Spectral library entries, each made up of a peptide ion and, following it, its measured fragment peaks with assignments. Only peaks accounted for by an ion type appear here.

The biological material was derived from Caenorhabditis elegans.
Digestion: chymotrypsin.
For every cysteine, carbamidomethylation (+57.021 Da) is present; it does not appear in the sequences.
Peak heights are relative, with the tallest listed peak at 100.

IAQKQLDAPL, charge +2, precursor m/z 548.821
(229.155 100) y2
(157.134 9) a2
(185.129 7) b2
(868.491 7) b8
(569.342 6) b5
(428.215 6) QLDA internal
(300.192 4) y3
(797.456 4) b7
(682.427 4) b6
(313.188 4) b3
(485.272 3) KQLD internal
(257.161 3) QK internal
(551.331 3) b5-H2O
(456.258 3) AQKQ internal
(169.097 3) AP internal
(200.103 3) AQ internal
(328.199 3) AQK internal
(441.283 2) b4
(357.178 2) QLD internal
ID confidence: near certain

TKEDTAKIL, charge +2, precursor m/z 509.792
(230.150 100) b2
(646.305 99) b6
(774.400 90) b7
(245.186 65) y2
(417.162 62) EDTA internal
(359.193 53) b3
(628.294 49) b6-H2O
(789.435 47) y7
(346.125 45) EDT internal
(328.114 41) EDT-H2O internal
(887.484 41) b8
(373.282 40) y3
(474.220 38) b4
(212.140 38) b2-H2O
(869.473 35) b8-H2O
(414.272 34) TAKI internal
(917.532 33) y8
(301.187 26) TAK internal
(859.489 25) a8
(132.102 24) y1
(575.268 21) b5
ID confidence: near certain

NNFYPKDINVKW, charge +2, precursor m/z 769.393
(229.093 100) b2
(667.378 83) PKDINV internal
(376.162 78) b3
(568.309 39) PKDIN internal
(333.192 38) y2
(999.561 33) y8
(212.067 29) b2-NH3
(1106.526 21) b9
(226.155 17) PK internal
(341.182 14) PKD internal
(359.136 14) b3-NH3
(879.400 13) b7
(454.266 13) PKDI internal
(992.480 13) b8
(136.076 12) immonium Y
(228.171 11) VK internal
(316.166 11) y2-NH3
(343.161 10) DIN internal
(1162.622 9) y9
(201.098 9) a2
(539.224 8) b4
(442.231 7) DINV internal
(1089.503 7) b9-NH3
ID confidence: near certain

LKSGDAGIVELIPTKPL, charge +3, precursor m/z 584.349
(555.351 100) y5
(327.203 75) PTK internal
(970.522 71) b10
(742.411 52) b8
(229.155 50) y2
(278.179 35) y5++
(1083.605 31) b11
(199.108 28) PT internal
(357.250 26) y3
(629.326 24) b7
(841.479 21) b9
(229.118 15) VE internal
(668.436 14) y6
(171.113 12) GI internal
(714.414 9) a8
(952.510 9) b10-H2O
(458.297 8) y4
(242.187 7) b2
(342.203 6) IVE internal
(309.192 6) PTK-H2O internal
(440.287 6) y4-H2O
(611.314 6) b7-H2O
(501.267 6) b5
(1065.594 5) b11-H2O
ID confidence: near certain